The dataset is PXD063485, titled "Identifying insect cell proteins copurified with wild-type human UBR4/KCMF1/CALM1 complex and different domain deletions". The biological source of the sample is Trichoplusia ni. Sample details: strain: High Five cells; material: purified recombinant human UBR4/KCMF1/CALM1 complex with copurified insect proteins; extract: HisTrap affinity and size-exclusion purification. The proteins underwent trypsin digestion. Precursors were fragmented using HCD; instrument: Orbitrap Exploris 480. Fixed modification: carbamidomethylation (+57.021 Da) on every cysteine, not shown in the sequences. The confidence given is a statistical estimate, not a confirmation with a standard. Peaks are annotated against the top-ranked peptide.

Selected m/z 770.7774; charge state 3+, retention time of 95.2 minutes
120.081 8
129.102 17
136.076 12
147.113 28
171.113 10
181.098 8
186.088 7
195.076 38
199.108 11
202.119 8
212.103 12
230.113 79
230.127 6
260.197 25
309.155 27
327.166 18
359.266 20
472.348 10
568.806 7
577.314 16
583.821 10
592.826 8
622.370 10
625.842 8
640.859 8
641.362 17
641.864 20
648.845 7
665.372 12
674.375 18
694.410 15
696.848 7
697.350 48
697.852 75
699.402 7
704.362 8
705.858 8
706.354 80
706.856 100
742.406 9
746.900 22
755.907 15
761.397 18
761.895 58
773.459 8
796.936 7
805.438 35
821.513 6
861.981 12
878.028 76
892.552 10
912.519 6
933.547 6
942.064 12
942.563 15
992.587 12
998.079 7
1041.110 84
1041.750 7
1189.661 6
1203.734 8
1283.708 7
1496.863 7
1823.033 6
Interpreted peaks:
147.113  y1 +K
260.197  y2 +L
359.266  y3 +V
472.348  y4 +I
821.513  y7 +SYV
892.552  y8 +A
1203.734  y11 +PTL
878.028  y16++
942.064  y17++ +Q
992.587  y18++ +T
1041.110  y19++ +P
694.410  y19+++
230.113  b2 +TQ
327.166  b3 +P
129.102  y1-H2O
933.547  y17-NH3++
212.103  b2-H2O
309.155  b3-H2O
202.119  a2
136.076  imm(Y)
942.563  y17++ 13C
Rank 1: TQPTQPINRAPTLASYVIVLK
Confidence in the match: very strong
Chemical formula: C105H176N28O30
Calculated monoisotopic mass: 2309.3107 Da
Mass error: -0.1 ppm
Matched intensity: 39%
Cleavages seen: 11 of 20
Species: Trichoplusia ni
Observed mass: 2309.310 Da
Order not fixed by the main ion series: T1-Q2, P6-A10, P11-L13, S15-V17